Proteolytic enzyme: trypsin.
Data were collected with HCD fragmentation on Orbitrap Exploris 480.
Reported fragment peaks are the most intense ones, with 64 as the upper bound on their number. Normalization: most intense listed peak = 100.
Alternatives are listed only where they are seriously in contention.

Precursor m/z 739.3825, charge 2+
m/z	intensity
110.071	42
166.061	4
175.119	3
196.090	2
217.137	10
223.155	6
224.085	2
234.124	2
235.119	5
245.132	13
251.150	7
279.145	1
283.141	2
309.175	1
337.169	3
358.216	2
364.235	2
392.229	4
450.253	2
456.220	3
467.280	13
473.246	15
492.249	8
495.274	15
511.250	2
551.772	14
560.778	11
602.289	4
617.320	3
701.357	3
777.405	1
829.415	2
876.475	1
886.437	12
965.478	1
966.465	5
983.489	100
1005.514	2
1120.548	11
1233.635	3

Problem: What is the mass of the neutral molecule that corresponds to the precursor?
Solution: The m/z less the proton mass (1.00728), all multiplied by 2, is 1476.750 Da.

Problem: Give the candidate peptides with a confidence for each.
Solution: MIIHPGQVEPSNR (0.99)

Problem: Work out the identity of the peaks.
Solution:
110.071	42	immonium H
166.061	4	none
175.119	3	y1
196.090	2	none
217.137	10	a2
223.155	6	internal IH-28
224.085	2	none
234.124	2	none
235.119	5	internal HP
245.132	13	b2
251.150	7	internal IH
279.145	1	none
283.141	2	internal PGQ
309.175	1	none
337.169	3	none
358.216	2	b3
364.235	2	internal IIH
392.229	4	none
450.253	2	none
456.220	3	y4-17
467.280	13	a4
473.246	15	y4
492.249	8	y9(2+)
495.274	15	b4
511.250	2	internal PGQVE
551.772	14	y10-18(2+)
560.778	11	y10(2+)
602.289	4	y5
617.320	3	y11(2+)
701.357	3	y6
777.405	1	b7
829.415	2	y7
876.475	1	b8
886.437	12	y8
965.478	1	y9-18
966.465	5	y9-17
983.489	100	y9
1005.514	2	b9
1120.548	11	y10
1233.635	3	y11